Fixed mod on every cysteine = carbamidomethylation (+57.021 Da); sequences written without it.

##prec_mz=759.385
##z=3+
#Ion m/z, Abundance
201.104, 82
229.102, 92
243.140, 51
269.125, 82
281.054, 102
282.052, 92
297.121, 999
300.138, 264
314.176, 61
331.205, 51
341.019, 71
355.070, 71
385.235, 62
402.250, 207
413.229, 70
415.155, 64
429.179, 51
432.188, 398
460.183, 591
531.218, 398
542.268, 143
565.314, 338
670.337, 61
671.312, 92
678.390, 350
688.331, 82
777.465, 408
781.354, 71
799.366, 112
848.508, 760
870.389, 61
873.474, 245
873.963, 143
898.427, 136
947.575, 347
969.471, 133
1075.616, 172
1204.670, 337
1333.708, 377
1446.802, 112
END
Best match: [Gln->pyro-Glu]-QGQYAPMAIEEQVAVIYAGVR
Conf.: 0.99
Modifications: cyclisation to pyroglutamate on the N-terminus | Formula: C102H158N26O31S | Theoretical neutral mass: 2275.1307 Da | Bond coverage: 14 of 20 | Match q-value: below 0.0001 | Order not shown by the fragments: Q1-Q3, P6-A8, G19-R21
Peak assignments: int. PM at 229.102, a3 at 269.125, b3 at 297.121, int. APM at 300.138, y3 at 331.205, y4 at 402.250, a4 at 432.188, b4 at 460.183, b5 at 531.218, int. PMAIE at 542.268, y5 at 565.314, int. PMAIEE at 671.312, y6 at 678.390, y7 at 777.465, y8 at 848.508, y16^2 at 873.474, y9 at 947.575, y10 at 1075.616, y11 at 1204.670, y12 at 1333.708, y13 at 1446.802

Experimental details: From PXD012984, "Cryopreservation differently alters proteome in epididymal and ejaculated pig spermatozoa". Derived from Sus scrofa domesticus. Recorded for this sample: material: spermatozoa. Enzyme used for proteolysis: trypsin. Acquisition was done on TripleTOF 5600.